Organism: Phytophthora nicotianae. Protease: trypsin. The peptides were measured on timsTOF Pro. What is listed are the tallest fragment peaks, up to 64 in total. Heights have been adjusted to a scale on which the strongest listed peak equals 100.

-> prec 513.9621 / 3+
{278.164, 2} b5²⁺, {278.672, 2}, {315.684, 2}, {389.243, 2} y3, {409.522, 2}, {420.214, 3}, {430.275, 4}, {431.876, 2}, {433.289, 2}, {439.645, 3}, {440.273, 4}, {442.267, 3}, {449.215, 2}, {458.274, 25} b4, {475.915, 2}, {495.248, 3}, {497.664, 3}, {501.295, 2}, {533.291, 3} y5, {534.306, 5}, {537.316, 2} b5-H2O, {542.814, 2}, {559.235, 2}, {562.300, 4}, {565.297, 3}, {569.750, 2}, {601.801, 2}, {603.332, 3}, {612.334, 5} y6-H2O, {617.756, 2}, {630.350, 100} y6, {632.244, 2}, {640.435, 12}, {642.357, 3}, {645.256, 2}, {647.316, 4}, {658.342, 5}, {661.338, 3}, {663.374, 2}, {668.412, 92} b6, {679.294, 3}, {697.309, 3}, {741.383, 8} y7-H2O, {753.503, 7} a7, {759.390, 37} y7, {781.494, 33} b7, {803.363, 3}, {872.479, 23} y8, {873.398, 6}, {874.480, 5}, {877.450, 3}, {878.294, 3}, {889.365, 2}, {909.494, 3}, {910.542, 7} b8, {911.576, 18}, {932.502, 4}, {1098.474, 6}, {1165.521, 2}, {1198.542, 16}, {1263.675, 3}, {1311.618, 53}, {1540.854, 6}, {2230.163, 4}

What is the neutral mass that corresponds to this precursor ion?
With 1.00728 as the proton mass, (m/z − 1.00728) × 3 = 1538.864 Da.

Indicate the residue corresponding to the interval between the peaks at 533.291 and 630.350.
A difference of 97.059 is observed; it matches proline (P), residue mass 97.053.

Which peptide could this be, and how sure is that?
RLTSPLLEPGSIEK
Est. probability: 99%

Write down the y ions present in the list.
y3, y5, y6, y7 and y8.

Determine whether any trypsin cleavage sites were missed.
1, on the C-terminal side of R1.

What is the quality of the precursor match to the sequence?
The calculated m/z is 513.9629, so the error is -1.5 ppm.